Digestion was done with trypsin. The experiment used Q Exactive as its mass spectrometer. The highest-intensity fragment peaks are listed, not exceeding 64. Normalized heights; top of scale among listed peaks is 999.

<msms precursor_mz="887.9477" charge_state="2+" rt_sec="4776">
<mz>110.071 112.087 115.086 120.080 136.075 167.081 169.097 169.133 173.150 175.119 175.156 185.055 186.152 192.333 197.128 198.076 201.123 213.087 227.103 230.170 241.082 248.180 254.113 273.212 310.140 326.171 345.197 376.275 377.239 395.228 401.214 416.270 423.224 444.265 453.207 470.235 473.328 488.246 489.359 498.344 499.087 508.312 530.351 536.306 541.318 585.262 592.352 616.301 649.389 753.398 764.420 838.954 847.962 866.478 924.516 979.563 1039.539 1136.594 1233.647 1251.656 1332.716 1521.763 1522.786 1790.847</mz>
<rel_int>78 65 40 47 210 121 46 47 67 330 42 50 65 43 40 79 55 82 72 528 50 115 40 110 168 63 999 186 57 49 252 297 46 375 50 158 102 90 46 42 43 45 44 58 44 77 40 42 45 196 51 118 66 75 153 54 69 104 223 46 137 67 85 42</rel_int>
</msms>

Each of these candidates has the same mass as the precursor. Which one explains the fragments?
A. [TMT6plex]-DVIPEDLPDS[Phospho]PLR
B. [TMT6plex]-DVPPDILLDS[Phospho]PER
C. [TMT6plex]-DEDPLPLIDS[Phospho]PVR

B: [TMT6plex]-DVPPDILLDS[Phospho]PER. Compare the matched b and y ions: 3 for A, 8 for B and 2 for C.

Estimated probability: 0.99
Identified fragments: 345.197 = b1 | 230.170 = cleaved tag | 444.265 = b2 | 175.119 = y1 | 416.270 = a2 | 401.214 = y3 | 1233.647 = y11-H3PO4 | 753.398 = b5 | 310.140 = int(PPD) | 470.235 = y4-H3PO4 | 924.516 = y8-H3PO4 | 1332.716 = y12-H3PO4 | 838.954 = precursor-H3PO4(2+) | 1136.594 = y10-H3PO4 | 213.087 = int(PD) | 585.262 = y5-H3PO4 | 866.478 = b6 | 227.103 = int(PE) | 1039.539 = y9-H3PO4 | 112.087 = Imm-R-NH3 | 326.171 = int(PDI) | 536.306 = int(PPDIL) | 979.563 = b7 | 169.133 = int(VP-CO) | 423.224 = int(PPDI) | 649.389 = int(PPDILL) | 541.318 = b3 | 197.128 = int(VP)